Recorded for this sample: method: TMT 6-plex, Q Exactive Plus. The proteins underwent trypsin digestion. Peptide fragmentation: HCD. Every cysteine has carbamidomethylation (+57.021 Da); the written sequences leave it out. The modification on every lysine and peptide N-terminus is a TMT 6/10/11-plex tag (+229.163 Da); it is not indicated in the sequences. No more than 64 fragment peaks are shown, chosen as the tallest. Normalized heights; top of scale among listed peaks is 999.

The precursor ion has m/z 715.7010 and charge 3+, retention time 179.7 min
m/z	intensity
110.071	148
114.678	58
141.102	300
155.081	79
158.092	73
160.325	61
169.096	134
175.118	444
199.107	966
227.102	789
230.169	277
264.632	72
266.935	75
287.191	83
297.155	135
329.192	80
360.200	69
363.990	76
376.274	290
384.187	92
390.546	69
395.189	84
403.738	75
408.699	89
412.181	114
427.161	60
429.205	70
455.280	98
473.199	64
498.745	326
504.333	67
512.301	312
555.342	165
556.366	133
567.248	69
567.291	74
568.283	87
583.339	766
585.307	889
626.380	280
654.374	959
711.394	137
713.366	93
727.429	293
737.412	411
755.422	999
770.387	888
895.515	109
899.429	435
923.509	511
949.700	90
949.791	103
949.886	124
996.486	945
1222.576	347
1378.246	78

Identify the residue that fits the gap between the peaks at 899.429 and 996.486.
The gap equals 97.057 and corresponds to proline (P), which has a residue mass of 97.053.

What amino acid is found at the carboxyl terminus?
Arginine, symbol R.

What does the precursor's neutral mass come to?
The m/z less the proton mass (1.00728), all multiplied by 3, is 2144.081 Da.

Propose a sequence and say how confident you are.
GPAGAATPAPEPEGGAPGAAGGR (high)

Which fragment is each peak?
175.118 -> y1, 360.200 -> y4, 585.307 -> y7, 713.366 -> y9, 770.387 -> y10, 899.429 -> y11, 996.486 -> y12, 498.745 -> y12++, 1222.576 -> y14, 287.191 -> b1, 455.280 -> b3, 512.301 -> b4, 583.339 -> b5, 654.374 -> b6, 755.422 -> b7, 923.509 -> b9, 158.092 -> y1-NH3, 568.283 -> y7-NH3, 737.412 -> b7-H2O, 555.342 -> a5, 626.380 -> a6, 727.429 -> a7, 895.515 -> a9, 141.102 -> int. PA-CO, 155.081 -> int. PG, 169.096 -> int. PA, 199.107 -> int. TP, 227.102 -> int. PE, 297.155 -> int. PAGA, 395.189 -> int. PAPE, 412.181 -> int. PEGGA, 230.169 -> cleaved tag

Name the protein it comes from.
Uncharacterized protein (CHLRE_10g443150v5, A0A2K3DAM9), residues 814 to 836.